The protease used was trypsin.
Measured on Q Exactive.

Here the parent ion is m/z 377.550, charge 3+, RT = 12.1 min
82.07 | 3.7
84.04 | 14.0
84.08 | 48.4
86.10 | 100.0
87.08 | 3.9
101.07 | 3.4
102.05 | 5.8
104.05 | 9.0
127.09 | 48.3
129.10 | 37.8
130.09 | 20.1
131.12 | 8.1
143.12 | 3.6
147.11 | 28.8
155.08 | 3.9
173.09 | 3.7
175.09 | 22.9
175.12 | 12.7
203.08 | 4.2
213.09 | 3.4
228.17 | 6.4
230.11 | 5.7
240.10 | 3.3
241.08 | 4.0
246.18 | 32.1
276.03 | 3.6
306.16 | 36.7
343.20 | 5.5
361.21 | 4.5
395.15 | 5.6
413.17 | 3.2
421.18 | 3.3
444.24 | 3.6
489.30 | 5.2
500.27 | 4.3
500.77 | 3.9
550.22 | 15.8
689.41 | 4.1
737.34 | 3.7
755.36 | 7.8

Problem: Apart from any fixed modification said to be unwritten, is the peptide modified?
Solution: The answer is no.

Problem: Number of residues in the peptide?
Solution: The peptide has 10 residues.

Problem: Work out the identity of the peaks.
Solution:
ion	m/z
y1	147.11
y2	246.18
y3	361.21
y4	489.30
y6	689.41
y1-H2O	129.10
y1-NH3	130.09
y2-H2O	228.17
y9-H2O^2+	500.27
y9-NH3^2+	500.77
a3	343.20
internal TVKD	444.24
E-H2O immonium	84.04
K-NH3 immonium	84.08
L/I immonium	86.10
Q immonium	101.07
E immonium	102.05

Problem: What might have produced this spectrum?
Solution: IQEATVKDVK (99%)

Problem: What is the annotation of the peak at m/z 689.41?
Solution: m/z 689.41, ion y6, the last 6 residues (TVKDVK), charge 1+.

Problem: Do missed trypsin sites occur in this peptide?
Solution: 1 altogether: after K7.